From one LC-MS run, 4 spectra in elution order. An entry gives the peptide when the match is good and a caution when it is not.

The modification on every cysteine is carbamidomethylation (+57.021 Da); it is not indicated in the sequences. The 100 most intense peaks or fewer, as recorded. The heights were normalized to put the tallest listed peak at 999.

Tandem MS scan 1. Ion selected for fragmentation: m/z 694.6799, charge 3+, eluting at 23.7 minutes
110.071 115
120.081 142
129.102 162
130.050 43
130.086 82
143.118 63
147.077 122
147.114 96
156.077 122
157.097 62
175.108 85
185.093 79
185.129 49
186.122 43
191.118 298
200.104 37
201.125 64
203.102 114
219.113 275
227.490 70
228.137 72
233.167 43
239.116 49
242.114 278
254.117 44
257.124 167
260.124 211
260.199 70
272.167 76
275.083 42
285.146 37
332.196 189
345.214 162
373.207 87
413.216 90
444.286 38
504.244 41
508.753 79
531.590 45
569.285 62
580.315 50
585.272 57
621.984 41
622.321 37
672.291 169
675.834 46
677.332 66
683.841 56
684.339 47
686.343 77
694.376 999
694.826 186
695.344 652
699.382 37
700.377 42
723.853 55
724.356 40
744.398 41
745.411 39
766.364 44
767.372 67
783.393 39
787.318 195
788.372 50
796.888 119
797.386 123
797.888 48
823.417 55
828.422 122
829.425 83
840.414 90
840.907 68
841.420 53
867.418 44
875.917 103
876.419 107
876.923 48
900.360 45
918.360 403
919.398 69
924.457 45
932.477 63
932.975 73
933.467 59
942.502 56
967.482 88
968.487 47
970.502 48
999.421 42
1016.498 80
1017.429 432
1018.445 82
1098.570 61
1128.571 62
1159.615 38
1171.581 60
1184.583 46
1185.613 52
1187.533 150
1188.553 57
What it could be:
- AFLASPEHMNRPINGN(+0.98)GKQ, 0.90
Calculated monoisotopic mass: 2081.0113 Da; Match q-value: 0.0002; Species: Bos taurus
Ions assigned:
110.071  imm(H)
120.081  imm(F)
130.050  y1-NH3
147.077  y1
191.118  a2
219.113  b2
332.196  b3
504.244  y5
621.984  y17³⁺
622.321  y17³⁺ M+1
683.841  y12²⁺
684.339  y12²⁺ M+1
788.372  y14-NH3²⁺
796.888  y14²⁺
797.386  y14²⁺ M+1
797.888  y14²⁺ M+2
828.422  y8
829.425  y8 M+1
840.414  y15²⁺
867.418  b16-NH3²⁺
875.917  b16²⁺
876.419  b16²⁺ M+1
876.923  b16²⁺ M+2
932.477  y17²⁺
932.975  y17²⁺ M+1
967.482  y9-NH3
968.487  y9-NH3 M+1
1098.570  y10

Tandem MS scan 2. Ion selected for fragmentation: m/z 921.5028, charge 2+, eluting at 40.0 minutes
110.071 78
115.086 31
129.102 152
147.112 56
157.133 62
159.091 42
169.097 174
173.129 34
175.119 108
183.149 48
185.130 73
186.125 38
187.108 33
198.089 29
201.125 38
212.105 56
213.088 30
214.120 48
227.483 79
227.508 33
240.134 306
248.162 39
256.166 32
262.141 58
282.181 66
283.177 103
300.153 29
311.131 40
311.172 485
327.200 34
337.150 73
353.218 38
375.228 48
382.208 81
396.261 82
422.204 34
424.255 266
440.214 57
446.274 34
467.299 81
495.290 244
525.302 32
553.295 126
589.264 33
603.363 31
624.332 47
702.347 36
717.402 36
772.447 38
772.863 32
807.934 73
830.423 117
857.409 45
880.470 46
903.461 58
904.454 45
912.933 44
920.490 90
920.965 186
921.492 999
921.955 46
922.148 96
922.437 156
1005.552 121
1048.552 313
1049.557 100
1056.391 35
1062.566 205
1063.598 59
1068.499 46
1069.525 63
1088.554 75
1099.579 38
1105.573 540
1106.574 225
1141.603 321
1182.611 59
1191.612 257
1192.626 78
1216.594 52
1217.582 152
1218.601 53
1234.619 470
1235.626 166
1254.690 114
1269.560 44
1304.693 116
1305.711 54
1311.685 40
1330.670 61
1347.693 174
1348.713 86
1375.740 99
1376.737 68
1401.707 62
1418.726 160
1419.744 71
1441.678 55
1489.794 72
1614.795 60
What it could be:
- ALPAAAIEGPAYNR(+0.98)ALSR, 0.90
Calculated monoisotopic mass: 1840.9795 Da; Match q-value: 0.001; Species: Bos taurus
Ions assigned:
157.133  a2
175.119  y1
185.130  b2
214.120  internal AAA
240.134  internal PAA
256.166  internal AAI
282.181  b3
300.153  internal IEG
311.172  internal PAAA
327.200  internal AAAI
353.218  b4
375.228  y3
396.261  a5
424.255  b5
446.274  y4
467.299  a6
495.290  b6
553.295  y10²⁺
603.363  y5
717.402  y6
880.470  y7
921.492  precursor²⁺
1048.552  y9
1049.557  y9 M+1
1088.554  y10-NH3
1105.573  y10
1106.574  y10 M+1
1216.594  y11-H2O
1217.582  y11-NH3
1234.619  y11
1235.626  y11 M+1
1330.670  y12-NH3
1347.693  y12
1401.707  y13-NH3
1418.726  y13
1489.794  y14

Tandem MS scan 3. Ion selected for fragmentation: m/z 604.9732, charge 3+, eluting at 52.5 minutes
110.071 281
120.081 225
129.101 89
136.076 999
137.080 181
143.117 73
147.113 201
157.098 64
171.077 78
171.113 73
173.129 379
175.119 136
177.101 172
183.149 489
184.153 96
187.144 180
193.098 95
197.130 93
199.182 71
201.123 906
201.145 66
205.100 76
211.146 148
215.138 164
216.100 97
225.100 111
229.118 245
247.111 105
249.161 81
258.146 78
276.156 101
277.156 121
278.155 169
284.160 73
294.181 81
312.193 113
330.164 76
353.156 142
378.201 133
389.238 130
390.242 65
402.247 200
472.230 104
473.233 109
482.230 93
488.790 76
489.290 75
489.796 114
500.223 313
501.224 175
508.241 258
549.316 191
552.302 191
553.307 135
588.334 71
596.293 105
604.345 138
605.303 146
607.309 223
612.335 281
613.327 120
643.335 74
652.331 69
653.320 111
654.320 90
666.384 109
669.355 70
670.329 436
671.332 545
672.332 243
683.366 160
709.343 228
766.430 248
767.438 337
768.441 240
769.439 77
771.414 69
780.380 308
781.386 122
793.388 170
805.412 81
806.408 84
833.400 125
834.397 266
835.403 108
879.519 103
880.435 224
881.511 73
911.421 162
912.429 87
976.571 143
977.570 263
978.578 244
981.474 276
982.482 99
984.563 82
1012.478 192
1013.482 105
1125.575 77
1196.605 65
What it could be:
- TVNTTVAITMACFGVAR with an M+1 precursor, 0.95
Calculated monoisotopic mass: 1810.9070 Da; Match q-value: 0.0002; Species: Bos taurus
Ions assigned:
120.081  imm(F)
173.129  a2
175.119  y1
201.123  b2
402.247  y4
549.316  y5
669.355  b7-H2O
670.329  b7-NH3
671.332  b7-NH3 M+1
672.332  b7-NH3 M+2
709.343  y6
780.380  y7
781.386  y7 M+1
806.408  y15²⁺
911.421  y8
912.429  y8 M+1
1012.478  y9
1013.482  y9 M+1
1125.575  y10
1196.605  y11

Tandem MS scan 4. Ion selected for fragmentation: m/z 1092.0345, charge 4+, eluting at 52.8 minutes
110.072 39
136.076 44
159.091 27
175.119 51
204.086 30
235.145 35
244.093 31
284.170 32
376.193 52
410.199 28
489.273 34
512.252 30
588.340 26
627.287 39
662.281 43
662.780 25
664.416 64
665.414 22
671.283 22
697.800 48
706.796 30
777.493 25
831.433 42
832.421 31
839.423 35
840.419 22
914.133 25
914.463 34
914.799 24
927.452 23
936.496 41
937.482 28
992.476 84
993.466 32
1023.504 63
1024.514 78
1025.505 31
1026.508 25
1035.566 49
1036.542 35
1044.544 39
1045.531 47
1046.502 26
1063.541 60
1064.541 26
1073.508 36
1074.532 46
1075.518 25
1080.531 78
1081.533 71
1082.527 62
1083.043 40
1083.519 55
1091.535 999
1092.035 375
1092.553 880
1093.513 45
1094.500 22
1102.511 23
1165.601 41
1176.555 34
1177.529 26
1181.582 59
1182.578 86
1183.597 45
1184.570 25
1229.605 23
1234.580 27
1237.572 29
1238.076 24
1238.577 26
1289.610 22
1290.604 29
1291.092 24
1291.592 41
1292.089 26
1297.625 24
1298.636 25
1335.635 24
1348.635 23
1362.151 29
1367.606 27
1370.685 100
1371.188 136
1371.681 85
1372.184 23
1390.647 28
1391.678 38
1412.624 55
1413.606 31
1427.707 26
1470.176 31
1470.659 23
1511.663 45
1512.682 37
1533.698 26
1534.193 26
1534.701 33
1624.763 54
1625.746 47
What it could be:
- AYFQQHGCTFTAVIPTNVFGPHDNFSIEDGHVLPGLIHK with an M+1 precursor, 0.40
- AYFQQHGCTFTAVIPTN(+0.98)VFGPHDNFSIEDGHVLPGLIHK, 0.10
- AYFQQHGCTFTAVIPTNVFGPHDN(+0.98)FSIEDGHVLPGLIHK, 0.10
Ions assigned (first sequence):
110.072  imm(H)
136.076  imm(Y)
284.170  y2
662.281  b11-H2O²⁺
662.780  b11-H2O²⁺ M+1
664.416  y6
665.414  y6 M+1
671.283  b11²⁺
697.800  b12-H2O²⁺
706.796  b12²⁺
777.493  y7
831.433  y15²⁺
914.133  y25³⁺
914.463  y25³⁺ M+1
914.799  y25³⁺ M+2
937.482  y17-NH3²⁺
1083.043  y20-NH3²⁺
1237.572  b22²⁺
1238.076  b22²⁺ M+1
1238.577  b22²⁺ M+2
1362.151  y25-NH3²⁺
1370.685  y25²⁺
1371.188  y25²⁺ M+1
1371.681  y25²⁺ M+2
1372.184  y25²⁺ M+3
1412.624  b12
1511.663  b13
1624.763  b14

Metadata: Biological source: Bos taurus. Experimental condition: strain: Holstein; material: rumen epithelium. Proteins were proteolysed with trypsin. Run on Q Exactive HF, fragmented with HCD.